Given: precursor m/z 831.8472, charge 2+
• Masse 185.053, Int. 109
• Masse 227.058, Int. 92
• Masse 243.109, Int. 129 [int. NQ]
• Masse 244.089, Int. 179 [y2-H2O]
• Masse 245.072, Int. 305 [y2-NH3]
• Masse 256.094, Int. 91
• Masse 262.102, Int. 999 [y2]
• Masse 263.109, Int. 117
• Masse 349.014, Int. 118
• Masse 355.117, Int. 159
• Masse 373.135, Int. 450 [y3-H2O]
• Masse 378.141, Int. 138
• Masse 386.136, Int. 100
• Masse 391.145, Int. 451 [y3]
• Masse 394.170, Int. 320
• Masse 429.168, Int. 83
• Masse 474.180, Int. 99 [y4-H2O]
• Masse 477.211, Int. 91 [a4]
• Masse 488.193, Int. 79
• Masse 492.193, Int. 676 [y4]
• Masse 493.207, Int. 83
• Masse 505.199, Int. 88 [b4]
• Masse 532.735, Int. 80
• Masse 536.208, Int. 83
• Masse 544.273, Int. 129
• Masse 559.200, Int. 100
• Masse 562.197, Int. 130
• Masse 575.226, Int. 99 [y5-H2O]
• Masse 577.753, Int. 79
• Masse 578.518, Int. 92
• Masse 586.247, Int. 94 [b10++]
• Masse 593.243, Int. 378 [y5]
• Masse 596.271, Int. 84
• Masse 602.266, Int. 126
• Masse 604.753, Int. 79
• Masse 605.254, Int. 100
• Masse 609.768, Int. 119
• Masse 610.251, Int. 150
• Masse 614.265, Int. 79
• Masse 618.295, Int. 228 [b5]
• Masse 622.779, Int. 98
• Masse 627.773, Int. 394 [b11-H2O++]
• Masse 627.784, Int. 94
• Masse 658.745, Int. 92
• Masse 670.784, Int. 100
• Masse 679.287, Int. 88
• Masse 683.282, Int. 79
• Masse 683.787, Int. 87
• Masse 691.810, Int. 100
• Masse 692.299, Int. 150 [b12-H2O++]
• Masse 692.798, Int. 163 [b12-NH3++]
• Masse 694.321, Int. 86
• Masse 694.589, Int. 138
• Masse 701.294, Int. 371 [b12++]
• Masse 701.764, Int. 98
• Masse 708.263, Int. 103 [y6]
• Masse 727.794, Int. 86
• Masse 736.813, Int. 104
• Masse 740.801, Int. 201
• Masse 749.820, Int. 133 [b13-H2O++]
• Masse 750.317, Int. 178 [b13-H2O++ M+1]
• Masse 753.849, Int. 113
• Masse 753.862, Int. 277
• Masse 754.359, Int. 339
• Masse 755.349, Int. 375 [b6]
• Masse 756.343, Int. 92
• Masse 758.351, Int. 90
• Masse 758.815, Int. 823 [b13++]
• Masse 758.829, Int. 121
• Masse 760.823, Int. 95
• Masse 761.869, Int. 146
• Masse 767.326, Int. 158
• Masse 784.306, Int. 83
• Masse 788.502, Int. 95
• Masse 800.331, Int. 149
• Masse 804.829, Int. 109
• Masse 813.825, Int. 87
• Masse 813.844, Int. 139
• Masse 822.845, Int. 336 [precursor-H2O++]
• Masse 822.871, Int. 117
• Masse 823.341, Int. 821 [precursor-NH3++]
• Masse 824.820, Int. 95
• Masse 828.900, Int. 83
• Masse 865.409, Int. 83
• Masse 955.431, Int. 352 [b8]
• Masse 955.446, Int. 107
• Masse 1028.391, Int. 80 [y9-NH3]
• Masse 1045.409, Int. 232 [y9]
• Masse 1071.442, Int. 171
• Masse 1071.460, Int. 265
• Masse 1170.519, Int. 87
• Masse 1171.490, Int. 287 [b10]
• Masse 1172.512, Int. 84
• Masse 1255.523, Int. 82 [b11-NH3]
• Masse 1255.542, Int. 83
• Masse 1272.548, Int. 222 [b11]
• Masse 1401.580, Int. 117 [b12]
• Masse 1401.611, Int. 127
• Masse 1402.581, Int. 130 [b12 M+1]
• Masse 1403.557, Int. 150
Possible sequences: {"FDNQIHEADTTEDQ": "firm"}
Modifications: none | Precursor error: -0.4 ppm | Bonds covered: 9 of 13 | Observed mass: 1661.680 Da

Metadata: Organism: Mus musculus. Experimental condition: material: cerebellum; extract: endogenous peptide extract. No protease digestion was performed before the peptides were measured. The data come from timsTOF HT.